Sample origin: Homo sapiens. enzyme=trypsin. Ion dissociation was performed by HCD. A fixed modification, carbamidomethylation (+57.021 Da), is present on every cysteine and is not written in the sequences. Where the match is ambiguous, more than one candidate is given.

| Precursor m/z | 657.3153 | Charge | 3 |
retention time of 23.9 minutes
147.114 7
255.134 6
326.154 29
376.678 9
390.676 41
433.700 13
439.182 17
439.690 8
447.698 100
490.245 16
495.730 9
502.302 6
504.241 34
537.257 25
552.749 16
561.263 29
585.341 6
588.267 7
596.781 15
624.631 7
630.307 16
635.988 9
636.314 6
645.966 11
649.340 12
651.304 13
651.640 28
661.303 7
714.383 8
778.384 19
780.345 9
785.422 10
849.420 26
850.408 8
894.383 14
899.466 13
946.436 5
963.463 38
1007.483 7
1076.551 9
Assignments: 147.114 y1; 326.154 b5^2; 390.676 b6^2; 439.182 b7-NH3^2; 447.698 b7^2; 495.730 b8-NH3^2; 502.302 y4; 504.241 b8^2; 537.257 b4; 552.749 b9-NH3^2; 561.263 b9^2; 585.341 y5-CH4SO; 588.267 b10-NH3^2; 596.781 b10^2; 649.340 y5; 651.304 b5; 651.640 precursor-NH3^3; 661.303 b11^2; 714.383 y6-CH4SO; 778.384 y6; 780.345 b6; 785.422 y7-CH4SO; 849.420 y7; 894.383 b7; 899.466 y8-CH4SO; 946.436 y8-NH3; 963.463 y8; 1007.483 b8; 1076.551 y9
Proposed peptide: NREHNENLNAEM[Oxidation]QNLK
Conf.: 0.99
Chemical formula: C78H128N28O30S
Monoisotopic mass: 1968.9072 Da
Cleavages seen: 10 of 15
Species: Homo sapiens
Precursor neutral mass: 1968.924 Da
Order not shown by the fragments: N1-H4, Q13-L15